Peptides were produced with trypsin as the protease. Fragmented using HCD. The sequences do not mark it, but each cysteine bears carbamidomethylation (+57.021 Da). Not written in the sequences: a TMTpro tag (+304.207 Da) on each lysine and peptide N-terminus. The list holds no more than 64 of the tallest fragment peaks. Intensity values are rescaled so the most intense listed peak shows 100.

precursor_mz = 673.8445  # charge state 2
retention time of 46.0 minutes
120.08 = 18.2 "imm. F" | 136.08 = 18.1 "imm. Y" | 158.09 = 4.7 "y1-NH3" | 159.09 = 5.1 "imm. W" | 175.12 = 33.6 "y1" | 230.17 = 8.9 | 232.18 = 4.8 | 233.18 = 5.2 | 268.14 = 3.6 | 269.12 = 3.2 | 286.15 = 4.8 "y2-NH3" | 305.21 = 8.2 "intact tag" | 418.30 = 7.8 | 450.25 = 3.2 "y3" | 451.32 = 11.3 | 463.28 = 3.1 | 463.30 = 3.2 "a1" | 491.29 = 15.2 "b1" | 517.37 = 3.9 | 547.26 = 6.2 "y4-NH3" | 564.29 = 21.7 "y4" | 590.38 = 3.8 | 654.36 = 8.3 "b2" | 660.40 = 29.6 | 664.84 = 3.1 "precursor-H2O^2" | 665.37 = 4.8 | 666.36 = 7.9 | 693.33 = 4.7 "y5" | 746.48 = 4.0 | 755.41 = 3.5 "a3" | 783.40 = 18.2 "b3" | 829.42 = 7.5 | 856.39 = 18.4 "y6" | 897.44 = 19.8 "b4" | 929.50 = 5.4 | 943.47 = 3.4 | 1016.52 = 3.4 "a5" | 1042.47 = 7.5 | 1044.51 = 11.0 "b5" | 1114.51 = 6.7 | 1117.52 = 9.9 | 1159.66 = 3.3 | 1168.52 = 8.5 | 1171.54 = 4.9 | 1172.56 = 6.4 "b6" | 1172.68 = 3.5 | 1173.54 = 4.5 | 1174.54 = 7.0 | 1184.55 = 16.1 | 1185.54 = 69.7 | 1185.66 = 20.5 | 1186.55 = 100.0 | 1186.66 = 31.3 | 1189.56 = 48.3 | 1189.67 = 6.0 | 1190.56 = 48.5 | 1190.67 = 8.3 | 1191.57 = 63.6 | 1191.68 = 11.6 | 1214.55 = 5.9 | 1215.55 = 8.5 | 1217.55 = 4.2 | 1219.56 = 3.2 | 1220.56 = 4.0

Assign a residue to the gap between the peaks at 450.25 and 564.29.
The separation is 114.04, consistent with asparagine (N) at residue mass 114.04.

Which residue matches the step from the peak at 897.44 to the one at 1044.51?
The residue matching the gap of 147.07 is phenylalanine (F), residue mass 147.07.

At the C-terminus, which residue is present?
Arginine [R].

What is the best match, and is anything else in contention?
WYENFQR
Est. probability: 0.99
Other contenders: none found

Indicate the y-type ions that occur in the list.
y1, y3, y4, y5 and y6.

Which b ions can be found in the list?
b1, b2, b3, b4, b5 and b6.

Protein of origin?
Protein Hikeshi (Hikeshi, Q9DD02), residues 180 to 186.